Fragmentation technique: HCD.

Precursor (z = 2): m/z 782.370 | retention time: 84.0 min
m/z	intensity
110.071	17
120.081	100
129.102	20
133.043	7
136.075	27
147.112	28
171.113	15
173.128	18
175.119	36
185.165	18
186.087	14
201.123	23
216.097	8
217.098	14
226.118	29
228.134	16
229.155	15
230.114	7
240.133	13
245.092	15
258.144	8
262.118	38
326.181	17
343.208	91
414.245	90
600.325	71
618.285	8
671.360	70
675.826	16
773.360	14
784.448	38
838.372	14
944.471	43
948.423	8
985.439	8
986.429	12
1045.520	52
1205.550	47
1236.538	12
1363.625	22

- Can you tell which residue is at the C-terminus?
  The residue is arginine (R).

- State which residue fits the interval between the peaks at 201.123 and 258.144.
  Here the gap is 57.021, a match for glycine (G) with its residue mass of 57.021.

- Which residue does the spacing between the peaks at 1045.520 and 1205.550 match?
  The separation is 160.030, consistent with cysteine (C) with carbamidomethylation at residue mass 160.031.

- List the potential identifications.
  LSGTC(+57.02)TC(+57.02)LAWAPAR [99%]

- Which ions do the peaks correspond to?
  175.119 y1, 343.208 y3, 414.245 y4, 600.325 y5, 671.360 y6, 784.448 y7, 944.471 y8, 1045.520 y9, 1205.550 y10, 1363.625 y12, 201.123 b2, 258.144 b3, 326.181 y3-NH3, 240.133 b3-H2O, 173.128 a2, 773.360 parent-H2O++, 133.043 immonium C(cam)